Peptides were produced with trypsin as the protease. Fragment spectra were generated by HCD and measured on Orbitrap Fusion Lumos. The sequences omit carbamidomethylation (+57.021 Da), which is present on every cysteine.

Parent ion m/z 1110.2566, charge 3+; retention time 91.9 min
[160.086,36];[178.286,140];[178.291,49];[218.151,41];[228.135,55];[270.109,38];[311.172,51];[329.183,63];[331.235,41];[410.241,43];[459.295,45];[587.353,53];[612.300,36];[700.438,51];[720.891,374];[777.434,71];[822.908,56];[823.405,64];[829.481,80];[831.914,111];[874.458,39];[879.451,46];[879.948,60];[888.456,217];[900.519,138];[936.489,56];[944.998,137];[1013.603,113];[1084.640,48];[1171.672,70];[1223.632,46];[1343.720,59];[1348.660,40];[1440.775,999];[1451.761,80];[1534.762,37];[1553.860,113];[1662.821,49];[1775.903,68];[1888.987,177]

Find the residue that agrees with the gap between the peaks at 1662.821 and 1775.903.
The residue matching the gap of 113.082 is leucine or isoleucine (L/I), residue mass 113.084.

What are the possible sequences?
{"INTVMQMAFFHLTQILPGDSALAELQGAIAK": "99%"}

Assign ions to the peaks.
218.151  y(2)
331.235  y(3)
459.295  y(5)
587.353  y(6)
700.438  y(7)
829.481  y(8)
900.519  y(9)
1013.603  y(10)
1084.640  y(11)
1171.672  y(12)
1343.720  y(14)
1440.775  y(15)
720.891  y(15)^2
1553.860  y(16)
777.434  y(16)^2
228.135  b(2)
329.183  b(3)
1534.762  b(13)
1662.821  b(14)
831.914  b(14)^2
1775.903  b(15)
888.456  b(15)^2
1888.987  b(16)
944.998  b(16)^2
311.172  b(3)-18
410.241  b(4)-18
822.908  b(14)-18^2
823.405  b(14)-17^2
879.451  b(15)-18^2
879.948  b(15)-17^2
936.489  b(16)-17^2
270.109  internal PGD